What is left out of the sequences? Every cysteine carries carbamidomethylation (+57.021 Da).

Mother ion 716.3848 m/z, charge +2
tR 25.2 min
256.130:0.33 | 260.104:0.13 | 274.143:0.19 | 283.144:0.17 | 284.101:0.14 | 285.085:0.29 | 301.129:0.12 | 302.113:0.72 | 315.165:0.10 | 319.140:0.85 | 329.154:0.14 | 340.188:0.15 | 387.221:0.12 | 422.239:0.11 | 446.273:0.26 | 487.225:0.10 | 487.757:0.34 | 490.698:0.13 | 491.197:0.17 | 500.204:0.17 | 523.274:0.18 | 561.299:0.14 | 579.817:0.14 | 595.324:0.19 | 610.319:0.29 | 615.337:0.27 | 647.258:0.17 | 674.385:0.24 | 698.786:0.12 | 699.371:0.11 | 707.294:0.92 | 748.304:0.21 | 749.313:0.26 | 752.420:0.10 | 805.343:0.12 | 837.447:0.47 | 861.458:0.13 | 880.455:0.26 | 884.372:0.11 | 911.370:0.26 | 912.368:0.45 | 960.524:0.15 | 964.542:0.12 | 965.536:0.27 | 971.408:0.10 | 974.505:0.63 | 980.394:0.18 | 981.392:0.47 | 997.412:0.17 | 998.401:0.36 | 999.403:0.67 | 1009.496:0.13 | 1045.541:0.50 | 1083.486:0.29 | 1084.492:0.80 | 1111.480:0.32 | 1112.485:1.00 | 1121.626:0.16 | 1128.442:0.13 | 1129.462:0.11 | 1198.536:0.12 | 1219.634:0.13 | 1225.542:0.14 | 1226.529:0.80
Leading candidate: TTALAHYLDVATR (0.99)
Calculated mass: 1430.7518 Da
Mass error: +2.3 ppm
Intensity explained: 23%
Protein match: FeS assembly protein SufD (sufD, Q1DD58)
Residues: 2-14
Measured neutral mass: 1430.755 Da
Order not fixed by the main ion series: V10-R13
Peak assignments:
m/z 974.505: y8
m/z 1045.541: y9
m/z 837.447: y7
m/z 487.757: y8++
m/z 256.130: b3-H2O
m/z 615.337: y11++
m/z 446.273: y4
m/z 674.385: y6
m/z 595.324: b6
m/z 274.143: b3
m/z 523.274: y9++
m/z 561.299: y5
m/z 579.817: y10++
m/z 387.221: b4
Probably mixed in: RGDSACTYSINW (2+), giving y2 319.140, b3 329.154, b5 487.225, b6 647.258, b7 748.304, b8 911.370, b9 998.401, b10 1111.480

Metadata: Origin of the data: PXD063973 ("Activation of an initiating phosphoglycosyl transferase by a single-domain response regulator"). This one is from Myxococcus xanthus DK 1622. Recorded for this sample: strain: DK1622 background; material: cells. The proteins were cleaved with trypsin. Fragment spectra were generated by HCD and measured on Orbitrap Exploris 480.